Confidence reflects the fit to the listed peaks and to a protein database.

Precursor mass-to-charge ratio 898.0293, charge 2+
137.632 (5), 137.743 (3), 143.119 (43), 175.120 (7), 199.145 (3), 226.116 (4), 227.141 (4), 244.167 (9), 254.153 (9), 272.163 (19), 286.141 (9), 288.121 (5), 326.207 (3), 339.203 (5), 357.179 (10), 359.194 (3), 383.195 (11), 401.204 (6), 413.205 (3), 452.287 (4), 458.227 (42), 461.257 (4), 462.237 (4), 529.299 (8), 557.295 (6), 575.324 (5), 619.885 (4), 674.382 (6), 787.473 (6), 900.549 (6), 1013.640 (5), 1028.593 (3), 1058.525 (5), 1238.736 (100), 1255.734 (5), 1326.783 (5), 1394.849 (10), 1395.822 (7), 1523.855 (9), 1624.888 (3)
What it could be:
1. (cam)-ITEGVPQLLIVLTADR (prob. 75%)
2. other (prob. 25%)
Neutral mass: 1794.044 Da
Identified fragments: 175.120 is y1; 462.237 is y4; 575.324 is y5; 674.382 is y6; 787.473 is y7; 900.549 is y8; 1013.640 is y9; 1238.736 is y11; 619.885 is y11^2; 1394.849 is y13; 272.163 is b2; 401.204 is b3; 458.227 is b4; 557.295 is b5; 254.153 is b2-H2O; 383.195 is b3-H2O; 143.119 is a1; 244.167 is a2; 529.299 is a5; 286.141 is internal EGV; 288.121 is internal TEG; 339.203 is internal PQL; 452.287 is internal PQLL

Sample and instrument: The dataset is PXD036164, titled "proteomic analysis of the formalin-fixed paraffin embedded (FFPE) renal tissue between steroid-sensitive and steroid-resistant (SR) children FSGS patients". Taxonomy: Homo sapiens. Sample conditions: material: kidney biopsy, formalin-fixed paraffin-embedded; clinical group: focal segmental glomerulosclerosis (children). Peptides were generated by digestion with trypsin. Tandem mass spectra were obtained on Q Exactive HF by means of HCD fragmentation.